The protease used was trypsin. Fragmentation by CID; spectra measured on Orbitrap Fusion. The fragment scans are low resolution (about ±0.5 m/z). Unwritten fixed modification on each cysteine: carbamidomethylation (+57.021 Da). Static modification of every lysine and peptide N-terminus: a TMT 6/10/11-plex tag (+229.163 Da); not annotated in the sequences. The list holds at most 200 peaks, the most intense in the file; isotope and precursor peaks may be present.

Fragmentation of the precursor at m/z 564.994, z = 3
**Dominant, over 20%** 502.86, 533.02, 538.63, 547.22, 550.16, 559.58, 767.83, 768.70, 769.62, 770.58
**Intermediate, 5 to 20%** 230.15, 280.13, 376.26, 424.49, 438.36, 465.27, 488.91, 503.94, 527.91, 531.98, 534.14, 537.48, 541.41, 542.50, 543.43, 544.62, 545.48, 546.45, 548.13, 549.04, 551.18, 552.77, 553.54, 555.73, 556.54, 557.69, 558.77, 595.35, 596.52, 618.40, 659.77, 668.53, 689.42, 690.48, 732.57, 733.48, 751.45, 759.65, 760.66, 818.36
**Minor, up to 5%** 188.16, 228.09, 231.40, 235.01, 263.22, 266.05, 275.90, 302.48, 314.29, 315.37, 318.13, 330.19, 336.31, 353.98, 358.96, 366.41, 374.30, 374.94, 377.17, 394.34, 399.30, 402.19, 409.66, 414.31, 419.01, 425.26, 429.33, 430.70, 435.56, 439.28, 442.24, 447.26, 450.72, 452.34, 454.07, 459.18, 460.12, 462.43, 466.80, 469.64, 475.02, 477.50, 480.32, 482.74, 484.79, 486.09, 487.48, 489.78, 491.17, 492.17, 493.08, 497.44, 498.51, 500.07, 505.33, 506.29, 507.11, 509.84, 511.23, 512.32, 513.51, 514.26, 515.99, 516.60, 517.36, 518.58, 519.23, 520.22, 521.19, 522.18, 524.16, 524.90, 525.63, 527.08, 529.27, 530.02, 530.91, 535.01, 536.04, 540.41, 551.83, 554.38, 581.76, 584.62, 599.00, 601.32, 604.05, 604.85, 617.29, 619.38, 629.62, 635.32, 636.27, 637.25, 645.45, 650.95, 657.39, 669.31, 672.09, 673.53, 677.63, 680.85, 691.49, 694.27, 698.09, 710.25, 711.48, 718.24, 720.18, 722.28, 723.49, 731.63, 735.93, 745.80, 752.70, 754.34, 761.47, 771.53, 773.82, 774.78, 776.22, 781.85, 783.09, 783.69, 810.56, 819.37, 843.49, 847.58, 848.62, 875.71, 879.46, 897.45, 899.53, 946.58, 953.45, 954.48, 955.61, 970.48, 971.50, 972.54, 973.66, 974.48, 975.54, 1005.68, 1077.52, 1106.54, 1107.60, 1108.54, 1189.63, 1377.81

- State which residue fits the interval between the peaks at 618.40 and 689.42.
  The difference is 71.02, which corresponds to alanine (A), residue mass 71.04.

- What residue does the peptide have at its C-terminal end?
  K, that is, lysine.

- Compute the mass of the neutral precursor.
  1691.960 Da; that is (m/z − 1.00728) times 3.

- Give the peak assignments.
  y1: 376.26
y3: 618.40
y4: 689.42
y5: 818.36
b4 2+: 502.86
b5 2+: 538.63
b6 2+: 595.35
b7 2+: 659.77
y1 isotope: 377.17
y3 isotope: 619.38
y4 isotope: 690.48
y5 isotope: 819.37

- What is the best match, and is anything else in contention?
  KCQEANQK [0.99]

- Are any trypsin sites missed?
  Yes, 1; the enzyme did not cut after K1.

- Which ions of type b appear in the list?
  b4, b5, b6 and b7.

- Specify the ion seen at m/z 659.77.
  m/z 659.77 represents b7 2+, namely the first 7 residues (KCQEANQ), charge 2+.